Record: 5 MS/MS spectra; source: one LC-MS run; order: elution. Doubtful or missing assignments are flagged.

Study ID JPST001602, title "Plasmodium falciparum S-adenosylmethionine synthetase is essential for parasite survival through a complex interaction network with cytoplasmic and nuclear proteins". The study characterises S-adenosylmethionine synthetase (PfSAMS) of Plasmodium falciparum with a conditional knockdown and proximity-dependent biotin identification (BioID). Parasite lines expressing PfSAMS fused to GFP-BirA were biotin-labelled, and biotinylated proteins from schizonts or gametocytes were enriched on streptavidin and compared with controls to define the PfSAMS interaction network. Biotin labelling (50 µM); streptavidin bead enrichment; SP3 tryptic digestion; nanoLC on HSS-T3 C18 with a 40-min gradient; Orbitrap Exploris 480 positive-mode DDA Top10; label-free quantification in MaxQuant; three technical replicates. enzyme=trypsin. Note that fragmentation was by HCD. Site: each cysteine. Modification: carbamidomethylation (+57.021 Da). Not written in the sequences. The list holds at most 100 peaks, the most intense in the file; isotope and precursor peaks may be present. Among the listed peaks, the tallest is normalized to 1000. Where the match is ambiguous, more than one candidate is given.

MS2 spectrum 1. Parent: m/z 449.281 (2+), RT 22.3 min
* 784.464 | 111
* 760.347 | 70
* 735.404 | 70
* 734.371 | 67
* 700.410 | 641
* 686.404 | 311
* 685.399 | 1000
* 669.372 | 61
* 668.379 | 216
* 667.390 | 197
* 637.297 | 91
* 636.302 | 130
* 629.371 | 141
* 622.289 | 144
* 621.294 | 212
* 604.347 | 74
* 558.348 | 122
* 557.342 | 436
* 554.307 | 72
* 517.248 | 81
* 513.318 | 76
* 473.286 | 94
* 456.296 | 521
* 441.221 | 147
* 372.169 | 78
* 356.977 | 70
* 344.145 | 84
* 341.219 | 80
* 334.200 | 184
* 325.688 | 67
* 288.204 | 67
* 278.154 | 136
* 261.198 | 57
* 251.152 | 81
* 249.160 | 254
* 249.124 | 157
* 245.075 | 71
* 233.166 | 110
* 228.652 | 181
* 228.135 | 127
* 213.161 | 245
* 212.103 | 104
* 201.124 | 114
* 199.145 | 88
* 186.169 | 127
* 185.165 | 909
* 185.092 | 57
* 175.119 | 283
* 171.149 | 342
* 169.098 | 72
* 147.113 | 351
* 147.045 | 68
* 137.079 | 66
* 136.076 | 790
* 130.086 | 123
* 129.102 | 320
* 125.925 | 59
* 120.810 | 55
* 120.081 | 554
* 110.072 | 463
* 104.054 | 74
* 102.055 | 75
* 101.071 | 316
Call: unidentified

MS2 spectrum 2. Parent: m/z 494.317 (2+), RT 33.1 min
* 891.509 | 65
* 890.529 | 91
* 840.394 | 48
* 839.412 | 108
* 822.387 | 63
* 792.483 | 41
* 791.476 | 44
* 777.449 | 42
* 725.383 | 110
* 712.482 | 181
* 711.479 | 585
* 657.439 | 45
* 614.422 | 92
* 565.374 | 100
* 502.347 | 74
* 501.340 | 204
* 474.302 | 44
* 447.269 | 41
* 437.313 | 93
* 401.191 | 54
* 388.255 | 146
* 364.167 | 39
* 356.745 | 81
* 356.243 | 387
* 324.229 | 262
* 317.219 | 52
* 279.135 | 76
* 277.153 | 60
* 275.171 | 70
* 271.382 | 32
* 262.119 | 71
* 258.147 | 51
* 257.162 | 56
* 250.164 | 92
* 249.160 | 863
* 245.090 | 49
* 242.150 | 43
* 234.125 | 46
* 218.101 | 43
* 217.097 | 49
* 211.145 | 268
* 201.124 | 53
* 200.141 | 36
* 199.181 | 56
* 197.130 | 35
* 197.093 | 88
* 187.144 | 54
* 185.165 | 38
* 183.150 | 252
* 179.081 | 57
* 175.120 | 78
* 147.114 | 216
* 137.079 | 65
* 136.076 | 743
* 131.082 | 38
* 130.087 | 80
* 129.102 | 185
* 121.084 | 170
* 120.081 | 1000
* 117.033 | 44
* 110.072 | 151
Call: YIPLILQK
ID confidence: 95%
Assigned peaks: y1-H2O = 129.10, y1-NH3 = 130.09, imm(Y) = 136.08, imm(Y)+i = 137.08, y1 = 147.11, int. IP-CO = 183.15, int. IP = 211.15, int. LQ = 242.15, a2 = 249.16, a2+i = 250.16, y2-H2O = 257.16, y2-NH3 = 258.15, y2 = 275.17, b2 = 277.15, int. IPL = 324.23, y6(2+) = 356.24, y6(2+)+i = 356.75, y3 = 388.26, int. IPLI = 437.31, y4 = 501.34, y4+i = 502.35, int. PLILQ = 565.37, y5 = 614.42, y6 = 711.48, y6+i = 712.48

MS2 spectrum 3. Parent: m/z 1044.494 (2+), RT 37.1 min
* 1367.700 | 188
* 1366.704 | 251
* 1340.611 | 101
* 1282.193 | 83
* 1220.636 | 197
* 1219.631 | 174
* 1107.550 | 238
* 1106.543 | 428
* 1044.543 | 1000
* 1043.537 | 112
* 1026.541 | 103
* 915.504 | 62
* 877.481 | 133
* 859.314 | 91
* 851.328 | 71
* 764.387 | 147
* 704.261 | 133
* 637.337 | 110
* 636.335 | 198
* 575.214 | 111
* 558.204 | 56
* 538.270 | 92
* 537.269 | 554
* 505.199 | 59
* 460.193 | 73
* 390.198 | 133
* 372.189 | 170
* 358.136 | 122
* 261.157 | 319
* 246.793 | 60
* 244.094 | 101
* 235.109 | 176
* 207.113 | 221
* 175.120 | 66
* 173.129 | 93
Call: no peptide assigned
Part of the spectrum fits: YAENNEFINDLQVFENK (2+), giving b2 = 235.11, y2 = 261.16, y3 = 390.20, y4 = 537.27, y5 = 636.34, y7 = 877.48, y9 = 1106.54, y10 = 1219.63, y11 = 1366.70

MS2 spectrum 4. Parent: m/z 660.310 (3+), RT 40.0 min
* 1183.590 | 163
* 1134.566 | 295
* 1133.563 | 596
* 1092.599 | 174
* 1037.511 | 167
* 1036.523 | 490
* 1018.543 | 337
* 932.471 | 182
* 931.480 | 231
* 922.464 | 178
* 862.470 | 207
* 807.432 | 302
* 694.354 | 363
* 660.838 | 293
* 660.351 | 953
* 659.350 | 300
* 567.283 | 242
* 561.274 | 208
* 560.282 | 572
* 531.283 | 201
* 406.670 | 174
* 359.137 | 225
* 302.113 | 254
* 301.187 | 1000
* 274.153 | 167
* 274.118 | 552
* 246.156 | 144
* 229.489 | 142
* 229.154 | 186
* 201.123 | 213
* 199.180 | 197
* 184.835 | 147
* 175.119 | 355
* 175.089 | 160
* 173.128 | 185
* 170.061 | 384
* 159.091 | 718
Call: no confident match

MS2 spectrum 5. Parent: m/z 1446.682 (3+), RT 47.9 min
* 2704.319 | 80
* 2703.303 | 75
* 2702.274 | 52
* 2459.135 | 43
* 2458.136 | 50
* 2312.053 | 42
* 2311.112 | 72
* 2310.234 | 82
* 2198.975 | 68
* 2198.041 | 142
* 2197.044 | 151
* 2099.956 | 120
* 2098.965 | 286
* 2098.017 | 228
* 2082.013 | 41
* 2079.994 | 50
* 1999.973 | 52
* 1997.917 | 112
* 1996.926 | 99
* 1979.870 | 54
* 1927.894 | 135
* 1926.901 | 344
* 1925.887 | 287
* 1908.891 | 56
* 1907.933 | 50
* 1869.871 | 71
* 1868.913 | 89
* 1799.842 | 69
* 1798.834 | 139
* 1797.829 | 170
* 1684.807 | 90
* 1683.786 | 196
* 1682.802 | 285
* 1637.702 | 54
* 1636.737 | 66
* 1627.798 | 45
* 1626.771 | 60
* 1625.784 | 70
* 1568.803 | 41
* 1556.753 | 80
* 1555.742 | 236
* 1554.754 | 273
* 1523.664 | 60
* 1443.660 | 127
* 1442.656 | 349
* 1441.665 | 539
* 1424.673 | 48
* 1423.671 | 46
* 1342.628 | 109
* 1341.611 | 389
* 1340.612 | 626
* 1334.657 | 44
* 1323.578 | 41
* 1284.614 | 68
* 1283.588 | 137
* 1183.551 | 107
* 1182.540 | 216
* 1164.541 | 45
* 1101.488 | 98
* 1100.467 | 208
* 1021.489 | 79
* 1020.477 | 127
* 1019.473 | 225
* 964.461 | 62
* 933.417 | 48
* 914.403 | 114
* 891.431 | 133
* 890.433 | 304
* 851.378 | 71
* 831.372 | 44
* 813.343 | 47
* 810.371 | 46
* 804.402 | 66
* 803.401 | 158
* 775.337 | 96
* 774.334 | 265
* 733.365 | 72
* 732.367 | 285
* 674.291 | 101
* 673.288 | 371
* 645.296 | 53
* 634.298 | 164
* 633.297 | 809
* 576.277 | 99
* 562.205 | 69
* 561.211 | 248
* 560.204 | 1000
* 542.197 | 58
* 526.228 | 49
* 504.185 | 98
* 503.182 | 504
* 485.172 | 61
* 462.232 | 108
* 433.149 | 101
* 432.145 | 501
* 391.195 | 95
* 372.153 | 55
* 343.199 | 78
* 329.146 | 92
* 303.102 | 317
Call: none found